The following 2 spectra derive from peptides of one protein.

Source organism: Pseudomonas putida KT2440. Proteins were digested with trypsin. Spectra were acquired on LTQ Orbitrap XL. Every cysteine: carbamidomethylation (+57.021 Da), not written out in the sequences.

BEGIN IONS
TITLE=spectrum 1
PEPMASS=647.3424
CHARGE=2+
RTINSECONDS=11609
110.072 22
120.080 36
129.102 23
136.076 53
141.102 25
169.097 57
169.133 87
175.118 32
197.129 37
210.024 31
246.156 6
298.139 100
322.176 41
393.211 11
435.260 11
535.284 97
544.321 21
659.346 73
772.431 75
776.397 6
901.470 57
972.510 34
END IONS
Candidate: (-17.03)-QLPAELDNALAR
Reliability: firm, 99%
Peak labels: 141.102 (internal PA-CO), 169.097 (internal PA), 175.118 (y(1)), 197.129 (a(2)), 246.156 (y(2)), 298.139 (internal PAE), 322.176 (b(3)), 393.211 (b(4)), 535.284 (y(10)^2+), 544.321 (y(5)), 659.346 (y(6)), 772.431 (y(7)), 901.470 (y(8)), 972.510 (y(9))

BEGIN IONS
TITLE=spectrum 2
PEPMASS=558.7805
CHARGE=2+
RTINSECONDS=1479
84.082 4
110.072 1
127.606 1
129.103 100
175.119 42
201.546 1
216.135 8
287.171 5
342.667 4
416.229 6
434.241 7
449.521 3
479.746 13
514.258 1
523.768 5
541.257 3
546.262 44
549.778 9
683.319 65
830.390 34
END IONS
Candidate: ASKFHGQADR
Reliability: firm, 99%
Peak labels: 84.082 (Imm-K-NH3), 110.072 (Imm-H), 175.119 (y(1)), 216.135 (internal SK), 287.171 (b(3)), 416.229 (b(4)-H2O), 434.241 (b(4)), 479.746 (y(8)^2+), 514.258 (y(9)-H2O^2+), 546.262 (y(5)), 549.778 (precursor-H2O^2+), 683.319 (y(6)), 830.390 (y(7))

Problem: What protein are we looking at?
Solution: DUF945 domain-containing protein (PP_1230, Q88NH9).

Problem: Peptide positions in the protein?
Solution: QLPAELDNALAR (29-40), ASKFHGQADR (192-201).

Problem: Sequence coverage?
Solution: 4% coverage, from 22 of 502 residues.